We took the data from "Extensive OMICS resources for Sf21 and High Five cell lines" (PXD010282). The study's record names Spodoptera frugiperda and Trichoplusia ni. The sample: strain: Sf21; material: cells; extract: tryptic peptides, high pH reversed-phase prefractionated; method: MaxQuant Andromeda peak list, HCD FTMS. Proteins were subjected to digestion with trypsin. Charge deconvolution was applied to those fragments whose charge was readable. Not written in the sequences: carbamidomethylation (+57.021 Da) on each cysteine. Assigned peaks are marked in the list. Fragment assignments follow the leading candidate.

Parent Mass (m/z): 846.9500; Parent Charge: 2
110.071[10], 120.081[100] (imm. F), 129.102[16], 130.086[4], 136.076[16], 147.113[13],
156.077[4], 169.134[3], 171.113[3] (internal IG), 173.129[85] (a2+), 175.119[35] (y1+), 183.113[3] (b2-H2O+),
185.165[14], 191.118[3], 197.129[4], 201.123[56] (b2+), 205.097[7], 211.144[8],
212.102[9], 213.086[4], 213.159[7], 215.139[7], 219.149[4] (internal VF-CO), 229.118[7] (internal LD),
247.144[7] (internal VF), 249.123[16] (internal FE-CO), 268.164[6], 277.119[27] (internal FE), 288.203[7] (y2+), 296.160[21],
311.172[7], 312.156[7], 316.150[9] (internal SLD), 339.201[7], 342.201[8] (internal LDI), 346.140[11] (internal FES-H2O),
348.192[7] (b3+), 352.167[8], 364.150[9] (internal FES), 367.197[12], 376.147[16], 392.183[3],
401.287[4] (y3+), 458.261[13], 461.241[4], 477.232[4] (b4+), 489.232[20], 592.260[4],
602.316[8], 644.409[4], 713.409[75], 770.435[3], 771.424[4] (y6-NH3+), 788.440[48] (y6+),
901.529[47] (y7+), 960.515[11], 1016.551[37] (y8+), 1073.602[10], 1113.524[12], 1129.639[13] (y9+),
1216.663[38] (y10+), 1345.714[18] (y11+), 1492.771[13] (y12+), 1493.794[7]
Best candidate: TVFESLDIGW[Oxidation]QLLR
Estimated confidence: 0.70
Also possible: something unlisted - 0.30